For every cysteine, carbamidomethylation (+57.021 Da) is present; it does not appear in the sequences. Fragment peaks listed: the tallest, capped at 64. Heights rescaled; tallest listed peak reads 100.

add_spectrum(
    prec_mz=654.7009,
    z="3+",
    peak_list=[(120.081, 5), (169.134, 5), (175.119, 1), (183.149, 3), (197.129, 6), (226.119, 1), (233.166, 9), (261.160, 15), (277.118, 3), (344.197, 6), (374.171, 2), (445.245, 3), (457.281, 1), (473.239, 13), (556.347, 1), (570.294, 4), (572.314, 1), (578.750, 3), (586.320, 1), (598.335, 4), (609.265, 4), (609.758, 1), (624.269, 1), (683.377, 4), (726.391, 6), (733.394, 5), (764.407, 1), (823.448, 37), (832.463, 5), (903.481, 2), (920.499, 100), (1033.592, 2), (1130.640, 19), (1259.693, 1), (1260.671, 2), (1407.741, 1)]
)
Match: LFVPVFEPLPPQYFLR [99%]
Formula: C100H144N20O21
Explained intensity: 91%
Fragment annotation: 120.081 immonium F | 169.134 int VP-CO | 175.119 y1 | 197.129 int VP | 226.119 int PQ | 233.166 a2 | 261.160 b2 | 277.118 int FE | 344.197 int FVP | 374.171 int FEP | 457.281 b4 | 473.239 int PVFE | 556.347 b5 | 570.294 int PVFEP | 598.335 y4 | 683.377 int PVFEPL | 726.391 y5 | 823.448 y6 | 832.463 b7 | 903.481 y7-NH3 | 920.499 y7 | 1033.592 y8 | 1130.640 y9 | 1259.693 y10

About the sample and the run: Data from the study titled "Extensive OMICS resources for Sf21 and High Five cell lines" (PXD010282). The study covers Spodoptera frugiperda and Trichoplusia ni. Recorded for this sample: strain: High Five; material: cells; extract: tryptic peptides, high pH reversed-phase prefractionated; method: MaxQuant Andromeda peak list, HCD FTMS. The proteins underwent trypsin digestion. The peak lists were processed by MaxQuant, which moves fragments of known charge to their 1+ m/z.